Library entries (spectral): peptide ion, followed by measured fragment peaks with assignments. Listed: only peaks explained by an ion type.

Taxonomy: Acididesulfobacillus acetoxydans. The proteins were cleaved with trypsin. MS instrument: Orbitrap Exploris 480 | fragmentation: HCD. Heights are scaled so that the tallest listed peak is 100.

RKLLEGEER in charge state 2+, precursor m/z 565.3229
112.09 6 immonium R-NH3
157.11 15 y1-H2O+
158.09 5 y1-NH3+
175.12 61 y1+
268.18 4 b2-NH3+
304.16 67 y2+
487.27 6 y8++
490.23 15 y4+
556.31 14 p-H2O++
556.81 100 p-NH3++
619.27 5 y5+
640.42 15 b5+
732.36 6 y6+
798.49 9 a7+
809.46 6 b7-NH3+
826.48 61 b7+
927.53 6 a8+
955.53 23 b8+
973.53 22 y8+
Assignment confidence: confident, 99%